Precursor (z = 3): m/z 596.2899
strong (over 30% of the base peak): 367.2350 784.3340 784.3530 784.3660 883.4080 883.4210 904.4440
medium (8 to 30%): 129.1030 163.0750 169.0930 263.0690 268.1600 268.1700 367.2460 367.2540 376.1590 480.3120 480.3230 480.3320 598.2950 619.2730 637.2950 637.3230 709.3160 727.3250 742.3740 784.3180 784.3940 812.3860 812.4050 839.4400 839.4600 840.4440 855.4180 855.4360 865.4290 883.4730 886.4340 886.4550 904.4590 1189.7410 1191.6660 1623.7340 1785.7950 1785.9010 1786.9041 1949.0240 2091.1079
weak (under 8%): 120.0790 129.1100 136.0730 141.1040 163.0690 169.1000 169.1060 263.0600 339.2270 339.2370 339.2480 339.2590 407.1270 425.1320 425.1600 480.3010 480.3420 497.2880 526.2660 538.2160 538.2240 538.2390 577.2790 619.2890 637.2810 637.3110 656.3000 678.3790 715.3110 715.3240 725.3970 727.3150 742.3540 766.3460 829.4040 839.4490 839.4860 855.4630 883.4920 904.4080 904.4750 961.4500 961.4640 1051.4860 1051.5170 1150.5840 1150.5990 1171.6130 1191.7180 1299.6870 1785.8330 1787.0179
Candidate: APKGDEEGVPAVVIDM[+15.9949]SG 99%
Modified residues: oxidation on M16
Calculated mass: 1785.8455 Da
Precursor mass error: +1.3 ppm
Explained intensity: 31%
Bonds covered: 10 of 17
From protein: Plastin-2 (LCP1, P13796)
Taxon: Homo sapiens
Observed mass: 1785.848 Da
Stretches of unproven order: A1-P2, K3-E6, P10-A11, D15-M16, S17-G18
Fragment ions: a2 (141.1040), y2 (163.0690), b2 (169.1000), internal-VPAV (367.2350), internal-IDM[+15.9949] (376.1590), y4-H2O (407.1270), y4 (425.1320), internal-PAVVI (480.3230), b11++ (526.2660), y5 (538.2160), b6 (598.2950), y6-H2O (619.2730), y6 (637.2810), b7-H2O (709.3160), b7 (727.3250), b8-H2O (766.3460), b8 (784.3530), b9 (883.4210), y9-H2O (886.4340), y9 (904.4440), b11 (1051.5170), b12 (1150.5840)

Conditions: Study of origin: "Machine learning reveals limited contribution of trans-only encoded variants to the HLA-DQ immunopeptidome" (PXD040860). The specimen is from Homo sapiens. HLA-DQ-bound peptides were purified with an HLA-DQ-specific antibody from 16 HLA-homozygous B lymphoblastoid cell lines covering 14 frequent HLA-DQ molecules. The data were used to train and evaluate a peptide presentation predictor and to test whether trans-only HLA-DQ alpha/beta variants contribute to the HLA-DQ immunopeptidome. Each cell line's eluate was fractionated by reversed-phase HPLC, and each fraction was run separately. Experimental condition: run type: fraction series; strain: IHW09090; material: HLA-homozygous B lymphoblastoid cells; medium: RPMI with 15% fetal bovine serum and sodium pyruvate; extract: HLA-DQ-bound peptides (SPVL3 antibody affinity eluate); fraction: RP-HPLC fraction 22. No protease step here; the peptides were measured undigested. The instrument in this experiment was TripleTOF 5600.